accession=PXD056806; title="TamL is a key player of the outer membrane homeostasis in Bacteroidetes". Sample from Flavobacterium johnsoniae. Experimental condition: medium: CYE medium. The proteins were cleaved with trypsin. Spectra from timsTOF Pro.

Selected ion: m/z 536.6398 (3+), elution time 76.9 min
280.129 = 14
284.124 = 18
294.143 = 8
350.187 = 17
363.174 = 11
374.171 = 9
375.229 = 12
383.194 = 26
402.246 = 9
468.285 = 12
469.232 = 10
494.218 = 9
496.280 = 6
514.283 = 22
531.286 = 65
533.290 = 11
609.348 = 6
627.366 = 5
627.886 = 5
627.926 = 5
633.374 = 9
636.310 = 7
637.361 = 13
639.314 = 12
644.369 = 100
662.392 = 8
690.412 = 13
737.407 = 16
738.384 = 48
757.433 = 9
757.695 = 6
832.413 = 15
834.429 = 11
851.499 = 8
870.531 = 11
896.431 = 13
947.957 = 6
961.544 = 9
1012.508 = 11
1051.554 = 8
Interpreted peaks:
mz,ion
402.25,y3
531.29,y4
644.37,y5
870.53,y7
639.31,b6
738.38,b7
834.43,b8-17
284.12,internal PGE
383.19,internal PGEV
Peptide candidates:
1. NLQPGEVLLLENLR (prob. 0.90)
Modified residues: none
Formula: C71H122N20O22
Monoisotopic mass: 1606.9043 Da
Precursor mass error: -4.2 ppm
Matched intensity: 49%
Cleavages seen: 5 of 13
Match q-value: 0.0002
Neutral mass: 1606.898 Da
Residues whose order the peaks leave open: N1-E6, N12-R14